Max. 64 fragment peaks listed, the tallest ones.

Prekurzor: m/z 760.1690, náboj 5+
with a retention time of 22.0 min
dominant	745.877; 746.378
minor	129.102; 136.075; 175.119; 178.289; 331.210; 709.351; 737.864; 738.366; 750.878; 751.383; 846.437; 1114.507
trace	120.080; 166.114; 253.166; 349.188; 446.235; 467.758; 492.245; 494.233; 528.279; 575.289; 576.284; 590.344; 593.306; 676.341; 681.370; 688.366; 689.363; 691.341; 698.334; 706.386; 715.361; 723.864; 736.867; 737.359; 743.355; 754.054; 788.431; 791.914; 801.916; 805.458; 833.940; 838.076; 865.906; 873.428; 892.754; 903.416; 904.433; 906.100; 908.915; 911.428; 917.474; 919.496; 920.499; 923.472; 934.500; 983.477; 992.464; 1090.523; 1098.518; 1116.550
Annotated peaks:
175.119: y1
331.210: y3
446.235: y4
575.289: y5
688.366: y6
846.437: y8
983.477: y9
492.245: y9(2+)
1098.518: y10
908.915: y17(2+)
1114.507: y21(2+)
838.076: y24(3+)
911.428: y26(3+)
494.233: b4
593.306: b5
706.386: b6
805.458: b7
934.500: b8
467.758: b8(2+)
833.940: b15(2+)
698.334: y13-NH3(2+)
576.284: b5-NH3
689.363: b6-NH3
788.431: b7-NH3
917.474: b8-NH3
136.075: Y immonium
Proposed peptide: QLDHVLVEMGYGVKPGEQSSTEQSVDHSALEDVGR
Assignment confidence: very strong
Modifications: none
Calculated mass: 3795.8010 Da
Error: +2.0 ppm
Cleavages seen: 18 of 34
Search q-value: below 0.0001
Organism: Mus musculus

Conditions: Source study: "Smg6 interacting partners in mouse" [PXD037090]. Derived from Mus musculus. Sample details: material: chromatoid body from testis; genotype: control (Smg6 floxed, Ngn3-Cre negative); extract: DDX4 immunoprecipitation (chromatoid body isolation). The proteins had been digested by trypsin. Acquired on LTQ Orbitrap Elite with HCD.